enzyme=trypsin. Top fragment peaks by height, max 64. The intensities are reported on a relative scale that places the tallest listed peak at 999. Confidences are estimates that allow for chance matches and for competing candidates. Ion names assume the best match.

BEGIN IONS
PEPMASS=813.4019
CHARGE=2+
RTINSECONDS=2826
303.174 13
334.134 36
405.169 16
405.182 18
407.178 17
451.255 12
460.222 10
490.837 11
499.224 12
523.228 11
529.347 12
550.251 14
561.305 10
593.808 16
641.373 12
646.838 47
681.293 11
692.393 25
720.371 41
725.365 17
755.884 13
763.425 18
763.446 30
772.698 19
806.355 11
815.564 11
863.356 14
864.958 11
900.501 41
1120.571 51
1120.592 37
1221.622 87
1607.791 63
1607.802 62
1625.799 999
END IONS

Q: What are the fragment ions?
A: y2 303.17, y4 529.35, y6 763.45, y7 900.50, y9 1120.59, y10 1221.62, y11 2+ 646.84, y12 2+ 720.37, y13 2+ 755.88, b3 334.13, b4 405.18, b8 863.36, precursor 1625.80

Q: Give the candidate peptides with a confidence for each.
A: DAFATGYHAYLLQR (high, 99%)

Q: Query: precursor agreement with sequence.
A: Using the theoretical m/z of 813.4072, one obtains an error of -6.5 ppm.

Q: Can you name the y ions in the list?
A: y2, y4, y6, y7, y9, y10, y11, y12 and y13.

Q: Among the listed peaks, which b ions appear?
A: b3, b4 and b8.

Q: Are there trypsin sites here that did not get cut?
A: None.